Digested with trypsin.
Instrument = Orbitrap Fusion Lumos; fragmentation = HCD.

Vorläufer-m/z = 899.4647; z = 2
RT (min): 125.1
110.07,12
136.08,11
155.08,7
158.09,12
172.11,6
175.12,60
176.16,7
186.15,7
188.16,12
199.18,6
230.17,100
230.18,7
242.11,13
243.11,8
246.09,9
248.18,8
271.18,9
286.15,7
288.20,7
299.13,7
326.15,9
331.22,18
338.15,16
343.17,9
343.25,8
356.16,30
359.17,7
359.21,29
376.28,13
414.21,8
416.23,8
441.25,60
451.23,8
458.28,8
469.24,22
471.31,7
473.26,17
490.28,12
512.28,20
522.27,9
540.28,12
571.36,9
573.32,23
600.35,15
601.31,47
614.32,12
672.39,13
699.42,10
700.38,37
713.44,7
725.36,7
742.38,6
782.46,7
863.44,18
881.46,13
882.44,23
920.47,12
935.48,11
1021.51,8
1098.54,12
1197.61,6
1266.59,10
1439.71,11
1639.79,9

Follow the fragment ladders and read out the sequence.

Neutral precursor mass: 1796.915 Da, from m/z 899.4647 at charge 2+.

y series (read from the C-terminus; start 19.018, water plus a proton):
y1 175.12: +156.10 = R
y2 288.20: +113.08 = L/I
y(n) 935.48: +647.28 = a gap of unknown composition
y(n) 1098.54: +163.06 = Y
y(n) 1197.61: +99.07 = V
y(n) 1439.71: +242.10 = a gap that fits N + Q (order open)
Gap between the last y ion and the whole peptide (MH+): 358.21 = E with the terminal +229.16

b ladder, starting at 1.007 for a proton, read from the N-terminus:
b1 359.21: +358.20 = E with the terminal +229.16
b2 416.23: +57.02 = G
b3 473.26: +57.03 = G
b4 601.31: +128.05 = Q
b5 700.38: +99.07 = V
b6 863.44: +163.06 = Y
b7 920.47: +57.03 = G
b8 1021.51: +101.04 = T
b(n) 1266.59: +245.08 = a gap that fits M + N (order open)

Given the precursor mass, the b ion at 1266.59 and the y ion at 288.20 break bonds that are 244.14 apart: a gap that fits F + P, or L/I + M (order open)

Sequence with mass gaps: (tmt)-EGGQVYGT(245.08 Da)(244.14 Da)LR. Any L could be I.

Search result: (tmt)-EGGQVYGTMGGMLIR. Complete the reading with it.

MGG weighs 245.083, for the gap of 245.08.
ML weighs 244.125, for the gap of 244.14.
The whole peptide comes to 1796.912 Da, against 1796.915 measured.

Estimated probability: 99%
Ions assigned:
136.08  imm. Y
158.09  y(1)-17
175.12  y(1)
230.17  tag ion
243.11  int(GGQ)
246.09  int(MGG)
271.18  y(2)-17
288.20  y(2)
331.22  a(1)
359.17  int(GGML)
359.21  b(1)
416.23  b(2)
473.26  b(3)
573.32  a(4)
601.31  b(4)
672.39  a(5)
700.38  b(5)
863.44  b(6)
920.47  b(7)
935.48  y(9)
1021.51  b(8)
1098.54  y(10)
1197.61  y(11)
1266.59  b(11)
1439.71  y(14)